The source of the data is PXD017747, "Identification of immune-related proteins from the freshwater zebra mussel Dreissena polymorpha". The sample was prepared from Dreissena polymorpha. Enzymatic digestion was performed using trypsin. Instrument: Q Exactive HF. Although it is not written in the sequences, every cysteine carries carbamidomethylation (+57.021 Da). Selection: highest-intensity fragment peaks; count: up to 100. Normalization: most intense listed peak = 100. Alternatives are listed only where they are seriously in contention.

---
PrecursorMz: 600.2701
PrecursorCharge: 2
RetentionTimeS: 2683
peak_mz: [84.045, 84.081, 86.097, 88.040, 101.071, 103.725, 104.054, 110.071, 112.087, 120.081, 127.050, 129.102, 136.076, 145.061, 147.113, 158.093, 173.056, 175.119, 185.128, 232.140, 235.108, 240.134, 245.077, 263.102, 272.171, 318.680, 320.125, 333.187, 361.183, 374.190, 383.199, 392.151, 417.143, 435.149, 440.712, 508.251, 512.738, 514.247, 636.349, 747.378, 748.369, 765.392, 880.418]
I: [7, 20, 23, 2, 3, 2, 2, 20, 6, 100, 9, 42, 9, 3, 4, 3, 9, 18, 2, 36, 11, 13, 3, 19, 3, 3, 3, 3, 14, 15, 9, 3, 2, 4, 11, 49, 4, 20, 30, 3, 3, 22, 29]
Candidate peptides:
#1 GDFDEKFEGR (0.99)
Molecular formula: C52H74N14O19 | Monoisotopic mass: 1198.5255 Da | Error: +0.2 ppm | Share of listed intensity explained: 76% | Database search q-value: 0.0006 | Species: Dreissena polymorpha | Peptide ends: one end was not made by the enzyme | Residues the ladder does not order: G1-D2
Peak assignments: {"84.045": "imm(E-H2O)", "84.081": "imm(K-NH3)", "88.040": "imm(D)", "112.087": "imm(R-NH3)", "120.081": "imm(F)", "145.061": "a2", "158.093": "y1-NH3", "173.056": "b2", "175.119": "y1", "232.140": "y2", "235.108": "DF-CO internal", "245.077": "DE internal", "263.102": "DF internal", "318.680": "y5^2", "320.125": "b3", "361.183": "y3", "374.190": "y6-H2O^2", "383.199": "y6^2", "417.143": "b4-H2O", "435.149": "b4", "440.712": "y7^2", "508.251": "y4", "514.247": "y8^2", "636.349": "y5", "747.378": "y6-H2O", "748.369": "y6-NH3", "765.392": "y6", "880.418": "y7"}